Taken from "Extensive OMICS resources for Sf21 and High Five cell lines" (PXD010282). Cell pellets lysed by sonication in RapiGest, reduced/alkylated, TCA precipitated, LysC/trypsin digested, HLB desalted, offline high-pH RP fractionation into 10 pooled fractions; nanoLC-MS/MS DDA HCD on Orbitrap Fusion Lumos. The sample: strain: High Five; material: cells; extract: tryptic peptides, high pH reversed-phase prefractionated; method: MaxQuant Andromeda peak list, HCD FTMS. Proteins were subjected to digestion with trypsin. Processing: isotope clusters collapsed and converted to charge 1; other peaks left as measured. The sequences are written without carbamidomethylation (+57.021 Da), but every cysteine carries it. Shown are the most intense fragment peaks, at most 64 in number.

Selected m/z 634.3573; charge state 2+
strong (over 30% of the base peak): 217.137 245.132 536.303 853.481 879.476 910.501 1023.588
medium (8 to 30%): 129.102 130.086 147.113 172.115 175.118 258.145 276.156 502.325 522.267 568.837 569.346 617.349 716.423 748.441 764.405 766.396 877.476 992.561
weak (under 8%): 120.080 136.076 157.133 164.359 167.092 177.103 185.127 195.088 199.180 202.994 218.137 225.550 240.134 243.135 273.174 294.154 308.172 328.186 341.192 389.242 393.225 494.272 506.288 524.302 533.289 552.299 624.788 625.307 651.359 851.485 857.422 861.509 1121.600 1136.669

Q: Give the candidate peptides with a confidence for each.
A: MLLGHVDLIEK
How sure: firm

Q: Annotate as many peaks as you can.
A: 1023.588 = y9; 910.501 = y8; 217.137 = a2; 245.132 = b2; 853.481 = y7; 879.476 = b8; 716.423 = y6; 258.145 = y2-H2O; 276.156 = y2; 617.349 = y5; 766.396 = b7; 147.113 = y1; 129.102 = y1-H2O; 568.837 = y10^2+; 992.561 = b9; 502.325 = y4; 130.086 = y1-NH3; 1136.669 = y10; 552.299 = b5; 243.135 = internal IE; 308.172 = internal LGH; 1121.600 = b10; 524.302 = a5; 651.359 = b6; 389.242 = y3; 851.485 = a8; 195.088 = internal GH; 328.186 = internal VDL; 167.092 = internal GH-CO